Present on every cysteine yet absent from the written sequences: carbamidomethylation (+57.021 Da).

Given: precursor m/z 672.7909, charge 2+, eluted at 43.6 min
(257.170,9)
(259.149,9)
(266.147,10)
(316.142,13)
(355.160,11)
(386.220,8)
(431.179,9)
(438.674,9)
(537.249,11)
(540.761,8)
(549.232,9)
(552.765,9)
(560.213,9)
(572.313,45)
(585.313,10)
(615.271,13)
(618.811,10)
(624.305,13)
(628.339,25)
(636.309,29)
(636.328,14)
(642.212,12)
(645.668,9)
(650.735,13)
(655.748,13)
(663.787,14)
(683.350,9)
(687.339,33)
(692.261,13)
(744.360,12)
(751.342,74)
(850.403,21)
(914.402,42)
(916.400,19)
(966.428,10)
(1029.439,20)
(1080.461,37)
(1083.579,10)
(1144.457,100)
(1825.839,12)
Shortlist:
  SIDDYDSM[+15.9949]VQR (0.99)
Modified residues: oxidation on M8
Monoisotopic mass: 1343.5663 Da
Matched intensity: 56%
Bonds covered: 5 of 10
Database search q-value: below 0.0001
Taxon: Schizosaccharomyces pombe
Order taken from the database: S1-I2, S7-R11
Peak identities: y5+ (636.309), y6+ (751.342), y7+ (914.402), y8+ (1029.439), y9+ (1144.457), b4+ (431.179), y5-CH4SO+ (572.313), y6-CH4SO+ (687.339), y7-CH4SO+ (850.403), y9-CH4SO+ (1080.461), parent-H2O++ (663.787)

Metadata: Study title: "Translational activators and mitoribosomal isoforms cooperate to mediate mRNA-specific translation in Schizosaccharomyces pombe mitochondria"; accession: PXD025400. The specimen is from Schizosaccharomyces pombe 927. The sample: material: mitochondria; extract: anti-cMyc immunoprecipitate. The peptides come from proteins digested with trypsin. Spectra were acquired on timsTOF Pro.